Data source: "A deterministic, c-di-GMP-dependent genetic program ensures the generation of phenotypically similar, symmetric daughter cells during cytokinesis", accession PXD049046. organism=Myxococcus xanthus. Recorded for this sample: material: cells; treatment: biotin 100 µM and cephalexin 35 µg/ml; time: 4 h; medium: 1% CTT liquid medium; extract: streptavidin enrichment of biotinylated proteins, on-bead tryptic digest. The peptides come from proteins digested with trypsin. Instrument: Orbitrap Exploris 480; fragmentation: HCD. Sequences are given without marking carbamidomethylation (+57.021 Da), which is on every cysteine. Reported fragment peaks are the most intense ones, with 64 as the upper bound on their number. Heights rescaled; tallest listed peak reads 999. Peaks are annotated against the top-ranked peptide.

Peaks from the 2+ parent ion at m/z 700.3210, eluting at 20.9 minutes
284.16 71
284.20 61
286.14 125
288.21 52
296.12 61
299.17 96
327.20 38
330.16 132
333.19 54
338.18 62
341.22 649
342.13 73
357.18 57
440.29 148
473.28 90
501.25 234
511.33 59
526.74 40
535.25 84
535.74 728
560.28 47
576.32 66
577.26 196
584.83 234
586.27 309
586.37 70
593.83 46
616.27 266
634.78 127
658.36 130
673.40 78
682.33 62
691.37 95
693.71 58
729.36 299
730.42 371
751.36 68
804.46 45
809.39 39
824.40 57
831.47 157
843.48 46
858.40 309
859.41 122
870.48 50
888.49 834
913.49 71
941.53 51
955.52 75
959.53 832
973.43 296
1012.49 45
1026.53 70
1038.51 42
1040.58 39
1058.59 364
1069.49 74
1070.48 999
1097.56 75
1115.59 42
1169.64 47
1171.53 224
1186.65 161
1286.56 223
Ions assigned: y2 at 338.18, y3 at 501.25, y4 at 616.27, y5 at 729.36, y6 at 858.40, y7 at 973.43, y8 at 1070.48, y8(2+) at 535.74, y9 at 1171.53, y9(2+) at 586.27, y10 at 1286.56, b3 at 330.16, y8-H2O(2+) at 526.74, y9-H2O(2+) at 577.26, y10-H2O(2+) at 634.78, internal-PN[Deamidated]E at 342.13
Leading candidate: IDTPN[Deamidated]ELDYYR
Confidence in the match: almost certain, 99%
Elemental formula: C62H90N14O23
Backbone bonds with an ion: 9 of 10
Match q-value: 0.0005
Measured neutral mass: 1398.627 Da